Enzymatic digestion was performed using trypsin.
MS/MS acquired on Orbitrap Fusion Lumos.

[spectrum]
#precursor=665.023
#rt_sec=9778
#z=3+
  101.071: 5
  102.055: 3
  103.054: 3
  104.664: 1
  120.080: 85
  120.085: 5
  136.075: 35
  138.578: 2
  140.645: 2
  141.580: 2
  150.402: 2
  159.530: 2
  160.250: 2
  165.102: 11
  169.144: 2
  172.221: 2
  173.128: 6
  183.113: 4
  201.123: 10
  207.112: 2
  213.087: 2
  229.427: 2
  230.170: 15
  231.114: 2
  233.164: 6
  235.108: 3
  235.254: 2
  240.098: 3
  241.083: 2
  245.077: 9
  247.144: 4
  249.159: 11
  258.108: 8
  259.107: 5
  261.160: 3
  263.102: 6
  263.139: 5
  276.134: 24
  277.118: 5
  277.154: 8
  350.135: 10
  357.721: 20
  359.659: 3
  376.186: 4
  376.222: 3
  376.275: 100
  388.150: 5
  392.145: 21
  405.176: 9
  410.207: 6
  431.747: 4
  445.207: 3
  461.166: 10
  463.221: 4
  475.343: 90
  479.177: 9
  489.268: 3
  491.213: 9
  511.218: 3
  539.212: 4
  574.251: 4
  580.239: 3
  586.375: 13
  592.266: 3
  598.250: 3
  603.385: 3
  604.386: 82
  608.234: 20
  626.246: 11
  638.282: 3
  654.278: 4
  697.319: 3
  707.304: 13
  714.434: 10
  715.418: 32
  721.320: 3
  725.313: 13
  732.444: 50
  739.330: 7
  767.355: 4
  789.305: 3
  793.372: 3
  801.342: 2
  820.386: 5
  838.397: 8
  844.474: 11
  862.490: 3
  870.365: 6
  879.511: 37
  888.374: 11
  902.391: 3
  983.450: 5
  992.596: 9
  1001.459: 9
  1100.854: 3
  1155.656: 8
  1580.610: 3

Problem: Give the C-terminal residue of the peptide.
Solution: That is lysine (K).

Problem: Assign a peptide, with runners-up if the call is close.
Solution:
* ISFDEFVYIFQEVK[TMT6plex], probability 99%

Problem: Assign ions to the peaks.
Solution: y1 = 376.275; y2 = 475.343; imm. F = 120.080; y3 = 604.386; y4 = 732.444; y5 = 879.511; imm. Y = 136.075; y4-NH3 = 715.418; int(FQ) = 276.134; int(FDE) = 392.145; y4-H2O^2+ = 357.721; intact tag = 230.170; y3-H2O = 586.375; int(YI-CO) = 249.159; y4-H2O = 714.434; int(SFD) = 350.135; b2 = 201.123; y6 = 992.596; int(DE) = 245.077; b8 = 1001.459; int(DEFV) = 491.213; int(SFDE) = 479.177; int(FQE) = 405.176; int(QE) = 258.108; int(YI) = 277.154; b7 = 838.397; y7 = 1155.656; b6 = 739.330; int(FD) = 263.102; int(FVY) = 410.207; int(IF-CO) = 233.164; a2 = 173.128; int(EF-H2O) = 259.107; b8-H2O = 983.450; b7-H2O = 820.386; imm. Q = 101.071; int(VY) = 263.139; int(EF) = 277.118; b5-H2O = 574.251; b4 = 463.221; int(FDEF) = 539.212; int(EFV) = 376.186; b2-H2O = 183.113; y5-NH3^2+ = 431.747; int(FV) = 247.144; y5-NH3 = 862.490; b6-H2O = 721.320; b4-H2O = 445.207; int(VYI) = 376.222; int(SF) = 235.108; int(QE-H2O) = 240.098; int(IF) = 261.160; b5 = 592.266; imm. E = 102.055; int(SF-CO) = 207.112